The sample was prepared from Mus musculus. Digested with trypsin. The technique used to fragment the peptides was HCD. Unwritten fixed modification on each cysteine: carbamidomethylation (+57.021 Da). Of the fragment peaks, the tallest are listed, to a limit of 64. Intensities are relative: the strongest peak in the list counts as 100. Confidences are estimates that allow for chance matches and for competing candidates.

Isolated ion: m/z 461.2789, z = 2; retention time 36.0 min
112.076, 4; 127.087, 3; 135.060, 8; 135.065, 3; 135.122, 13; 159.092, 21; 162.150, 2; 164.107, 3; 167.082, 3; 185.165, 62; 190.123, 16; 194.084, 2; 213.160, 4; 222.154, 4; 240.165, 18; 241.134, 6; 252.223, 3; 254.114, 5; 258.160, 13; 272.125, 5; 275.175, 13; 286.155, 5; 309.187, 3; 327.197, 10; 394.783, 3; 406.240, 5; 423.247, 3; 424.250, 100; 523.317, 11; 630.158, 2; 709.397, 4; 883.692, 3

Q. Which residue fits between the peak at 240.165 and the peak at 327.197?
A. Peak-to-peak difference 87.032; matches serine (S), residue mass 87.032.

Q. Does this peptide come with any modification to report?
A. Yes - a heavy SILAC label on K8.

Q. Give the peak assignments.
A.
  240.165 y2 +SK(+6.02)
  327.197 y3 +S
  424.250 y4 +P
  523.317 y5 +V
  709.397 y6 +W
  213.160 b2 +LV
  135.122 y1-H2O
  222.154 y2-H2O
  309.187 y3-H2O
  406.240 y4-H2O
  185.165 a2
  254.114 int. PSS-H2O
  258.160 int. VW-CO
  272.125 int. PSS
  286.155 int. VW
  159.092 imm W

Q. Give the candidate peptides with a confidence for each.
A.
1) LVWVPSSK(+6.02), 99%